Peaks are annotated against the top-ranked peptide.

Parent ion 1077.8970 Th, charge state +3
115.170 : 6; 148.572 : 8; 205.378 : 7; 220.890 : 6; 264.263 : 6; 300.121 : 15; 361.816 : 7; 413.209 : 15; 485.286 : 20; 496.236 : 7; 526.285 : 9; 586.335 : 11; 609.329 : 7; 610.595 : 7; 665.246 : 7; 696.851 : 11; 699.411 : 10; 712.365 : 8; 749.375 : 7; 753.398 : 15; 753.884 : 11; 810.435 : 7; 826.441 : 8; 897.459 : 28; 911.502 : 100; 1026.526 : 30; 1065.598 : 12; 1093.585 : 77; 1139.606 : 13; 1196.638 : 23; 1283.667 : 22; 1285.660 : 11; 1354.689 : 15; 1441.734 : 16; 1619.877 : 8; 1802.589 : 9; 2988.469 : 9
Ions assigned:
internal PSD: 300.121
internal PSDL: 413.209
y5: 485.286
y6: 586.335
internal PVPSDL: 609.329
b14++: 696.851
y7: 699.411
b15++: 753.398
b9: 897.459
y9: 911.502
y10: 1026.526
b11: 1093.585
y11: 1139.606
y12: 1196.638
y13: 1283.667
y14: 1354.689
y15: 1441.734
Match: RENGLAANAPVPSDLITASASGLDPDITPAAAR 0.90
Mods: none
Calculated monoisotopic mass: 3230.6531 Da
Error: +5.0 ppm
Explained intensity: 73%
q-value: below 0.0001
From protein: Potassium-transporting ATPase KdpC subunit (kdpC, A0A8S0VXW0)
Taxon: Acididesulfobacillus acetoxydans
Measured neutral mass: 3230.669 Da
Stretches of unproven order: R1-A9, P10-V11, P12-D14, I16-A18, P25-D26, P29-R33

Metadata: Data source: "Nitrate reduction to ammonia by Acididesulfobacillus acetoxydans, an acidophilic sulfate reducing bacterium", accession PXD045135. The sample was prepared from Acididesulfobacillus acetoxydans. Proteins were proteolysed with trypsin. Instrument: Orbitrap Exploris 480, HCD.